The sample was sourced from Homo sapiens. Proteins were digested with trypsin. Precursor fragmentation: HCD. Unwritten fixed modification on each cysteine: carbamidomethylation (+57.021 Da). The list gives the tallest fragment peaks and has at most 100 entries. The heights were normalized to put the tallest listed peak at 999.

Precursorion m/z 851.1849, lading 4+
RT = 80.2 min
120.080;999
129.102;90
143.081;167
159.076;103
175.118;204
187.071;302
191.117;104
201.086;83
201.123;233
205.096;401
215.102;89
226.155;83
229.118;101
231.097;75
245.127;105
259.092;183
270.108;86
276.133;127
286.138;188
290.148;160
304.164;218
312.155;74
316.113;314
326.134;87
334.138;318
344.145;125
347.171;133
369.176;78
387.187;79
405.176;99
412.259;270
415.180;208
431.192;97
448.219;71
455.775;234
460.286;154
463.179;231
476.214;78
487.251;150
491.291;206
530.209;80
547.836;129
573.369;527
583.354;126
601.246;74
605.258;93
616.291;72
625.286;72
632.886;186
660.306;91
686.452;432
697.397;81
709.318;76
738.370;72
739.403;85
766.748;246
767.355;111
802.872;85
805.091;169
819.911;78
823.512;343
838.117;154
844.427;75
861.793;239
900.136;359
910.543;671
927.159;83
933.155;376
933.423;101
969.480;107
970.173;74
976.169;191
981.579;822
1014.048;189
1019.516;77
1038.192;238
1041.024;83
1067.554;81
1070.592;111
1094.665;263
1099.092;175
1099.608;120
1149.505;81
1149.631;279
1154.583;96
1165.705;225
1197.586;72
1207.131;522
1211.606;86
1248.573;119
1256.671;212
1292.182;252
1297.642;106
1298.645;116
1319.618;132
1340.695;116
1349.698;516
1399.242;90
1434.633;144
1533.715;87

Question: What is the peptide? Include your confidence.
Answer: AAFGEEVDAVDTGISRETSSDVALASHILTALR
Confidence: 99%

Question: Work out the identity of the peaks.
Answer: 175.118 is y1+, 460.286 is y4+, 573.369 is y5+, 686.452 is y6+, 823.512 is y7+, 412.259 is y7++, 910.543 is y8+, 455.775 is y8++, 981.579 is y9+, 491.291 is y9++, 1094.665 is y10+, 547.836 is y10++, 1165.705 is y11+, 583.354 is y11++, 632.886 is y12++, 1014.048 is y19++, 1070.592 is y20++, 1099.092 is y21++, 1149.631 is y22++, 766.748 is y22+++, 1207.131 is y23++, 805.091 is y23+++, 1256.671 is y24++, 838.117 is y24+++, 1292.182 is y25++, 861.793 is y25+++, 1349.698 is y26++, 900.136 is y26+++, 1399.242 is y27++, 933.155 is y27+++, 976.169 is y28+++, 1038.192 is y30+++, 143.081 is b2+, 290.148 is b3+, 347.171 is b4+, 476.214 is b5+, 605.258 is b6+, 1340.695 is y26-H2O++, 448.219 is a5+, 159.076 is internal TG, 187.071 is internal GE, 201.123 is internal IS, 205.096 is internal FG, 215.102 is internal VD, 229.118 is internal EV, 231.097 is internal ET, 259.092 is internal EE, 276.133 is internal AFG, 286.138 is internal VDA, 316.113 is internal GEE, 326.134 is internal EVD-H2O, 334.138 is internal FGE, 344.145 is internal EVD, 387.187 is internal AVDT, 405.176 is internal AFGE, 415.180 is internal GEEV, 463.179 is internal FGEE, 120.080 is immonium F

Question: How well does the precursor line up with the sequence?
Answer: The mass error is -0.2 ppm, as the calculated m/z is 851.1850.

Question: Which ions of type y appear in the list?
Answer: y1, y4, y5, y6, y7, y8, y9, y10, y11, y12, y19, y20, y21, y22, y23, y24, y25, y26, y27, y28 and y30.